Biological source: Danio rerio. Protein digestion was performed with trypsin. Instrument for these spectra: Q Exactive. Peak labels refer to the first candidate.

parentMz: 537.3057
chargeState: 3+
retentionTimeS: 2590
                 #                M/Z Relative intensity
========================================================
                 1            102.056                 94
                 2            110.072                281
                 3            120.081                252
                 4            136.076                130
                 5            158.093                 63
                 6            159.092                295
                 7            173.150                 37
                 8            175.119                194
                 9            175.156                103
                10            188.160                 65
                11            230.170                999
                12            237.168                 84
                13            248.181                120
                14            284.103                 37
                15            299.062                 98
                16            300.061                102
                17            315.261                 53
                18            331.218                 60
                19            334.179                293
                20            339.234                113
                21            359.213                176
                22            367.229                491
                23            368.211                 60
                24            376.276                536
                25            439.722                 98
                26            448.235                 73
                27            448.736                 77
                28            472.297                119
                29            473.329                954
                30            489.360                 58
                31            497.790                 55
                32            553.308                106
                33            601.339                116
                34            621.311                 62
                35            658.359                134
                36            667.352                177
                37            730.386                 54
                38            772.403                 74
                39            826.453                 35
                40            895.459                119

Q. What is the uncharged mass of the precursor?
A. Subtract 1.00728 from the m/z and multiply the result by 3: 1608.895 Da.

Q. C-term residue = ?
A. Residue: lysine (K).

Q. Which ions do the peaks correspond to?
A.
y1	376.276
y2	473.329
y2^2+	237.168
b1	367.229
b2	553.308
b3	667.352
b3^2+	334.179
b5	895.459
b5^2+	448.235
b5-NH3^2+	439.722
a1	339.234
imm(E)	102.056
imm(H)	110.072
imm(W)	159.092
cleaved tag	230.170
b5^2+ isotope	448.736

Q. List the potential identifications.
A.
- (tmt)-HWNLDELPK(tmt), 0.99

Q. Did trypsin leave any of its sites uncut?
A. No.